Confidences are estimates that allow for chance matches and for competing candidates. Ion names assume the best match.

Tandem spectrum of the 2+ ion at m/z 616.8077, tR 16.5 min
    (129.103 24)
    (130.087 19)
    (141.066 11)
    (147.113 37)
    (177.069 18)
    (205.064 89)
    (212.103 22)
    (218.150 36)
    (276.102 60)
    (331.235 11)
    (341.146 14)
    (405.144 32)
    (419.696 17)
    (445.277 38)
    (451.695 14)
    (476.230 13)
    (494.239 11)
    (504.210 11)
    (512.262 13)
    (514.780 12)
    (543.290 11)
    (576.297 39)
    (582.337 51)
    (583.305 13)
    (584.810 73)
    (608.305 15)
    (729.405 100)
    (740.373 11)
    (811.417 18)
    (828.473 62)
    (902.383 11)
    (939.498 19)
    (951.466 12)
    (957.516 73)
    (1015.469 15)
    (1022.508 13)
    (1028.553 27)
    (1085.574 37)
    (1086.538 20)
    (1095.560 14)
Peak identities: 147.113 y1 +K; 218.150 y2 +A; 331.235 y3 +L; 445.277 y4 +N; 582.337 y5 +H; 729.405 y6 +F; 828.473 y7 +V; 957.516 y8 +E; 1028.553 y9 +A; 514.780 y9++; 1085.574 y10 +G; 543.290 y10++; 205.064 b2 +M[Oxidation]G; 276.102 b3 +A; 405.144 b4 +E; 504.210 b5 +V; 902.383 b8 +FHN; 451.695 b8++; 1015.469 b9 +L; 129.103 y1-H2O; 130.087 y1-NH3; 939.498 y8-H2O; 141.066 b2-CH4SO; 212.103 b3-CH4SO; 341.146 b4-CH4SO; 951.466 b9-CH4SO; 1022.508 b10-CH4SO; 177.069 a2; 584.810 prec-CH4SO++; 512.262 internal FHNL
Peptide: M[Oxidation]GAEVFHNLAK 0.99
PTMs: oxidation on M1 | Theoretical neutral mass: 1231.6019 Da | Mass error: -0.9 ppm | Share of listed intensity explained: 85% | Cleavages seen: 10 of 10 | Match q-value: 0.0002 | From protein: Enolase (eno, Q9KPC5) | Protein's organism: Vibrio cholerae | Precursor neutral mass: 1231.601 Da | Residues whose order the peaks leave open: none

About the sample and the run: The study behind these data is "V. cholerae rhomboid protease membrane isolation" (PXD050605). Sample species: Vibrio cholerae O1 biovar El Tor str. N16961. Sample conditions: strain: N16961; material: membrane fraction; fraction: gel band 10. Peptides were generated by digestion with trypsin. Instrument of acquisition: Orbitrap Fusion Lumos.